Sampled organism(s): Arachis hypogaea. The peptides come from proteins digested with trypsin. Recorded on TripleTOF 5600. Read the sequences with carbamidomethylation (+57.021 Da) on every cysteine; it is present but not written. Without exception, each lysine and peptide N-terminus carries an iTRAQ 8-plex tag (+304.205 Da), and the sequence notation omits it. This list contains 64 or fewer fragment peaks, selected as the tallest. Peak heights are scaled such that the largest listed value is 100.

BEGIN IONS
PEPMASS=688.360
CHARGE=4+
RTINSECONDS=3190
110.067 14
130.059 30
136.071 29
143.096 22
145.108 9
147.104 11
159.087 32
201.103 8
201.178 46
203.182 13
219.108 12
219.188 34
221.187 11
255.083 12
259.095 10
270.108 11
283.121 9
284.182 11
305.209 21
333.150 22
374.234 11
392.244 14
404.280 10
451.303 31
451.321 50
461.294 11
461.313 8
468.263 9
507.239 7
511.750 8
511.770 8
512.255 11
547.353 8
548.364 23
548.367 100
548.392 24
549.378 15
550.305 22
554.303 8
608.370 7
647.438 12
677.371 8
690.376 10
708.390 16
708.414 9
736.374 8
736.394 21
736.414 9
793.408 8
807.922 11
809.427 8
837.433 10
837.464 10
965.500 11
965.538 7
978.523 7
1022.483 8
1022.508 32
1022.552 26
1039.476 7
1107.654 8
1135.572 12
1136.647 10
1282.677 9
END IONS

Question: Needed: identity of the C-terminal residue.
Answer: Lysine (K)

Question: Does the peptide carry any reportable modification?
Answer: No, there is none to report.

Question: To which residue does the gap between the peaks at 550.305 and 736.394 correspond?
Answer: The gap is 186.089, which matches tryptophan (W), residue mass 186.079.

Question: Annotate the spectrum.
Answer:
451.321,y1
548.367,y2
647.438,y3
1136.647,y8
392.244,b1
550.305,b3
736.394,b4
837.433,b5
965.500,b6
1022.508,b7
1282.677,b9
690.376,y10-H2O^2

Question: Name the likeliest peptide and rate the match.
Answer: STGWTQGIFANFAAESMVPK [0.99]

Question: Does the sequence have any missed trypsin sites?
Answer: No site was missed.

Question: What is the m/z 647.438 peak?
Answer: m/z 647.438 corresponds to y3, i.e. the last 3 residues (VPK), charge 1+.

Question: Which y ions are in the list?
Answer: y1, y2, y3 and y8.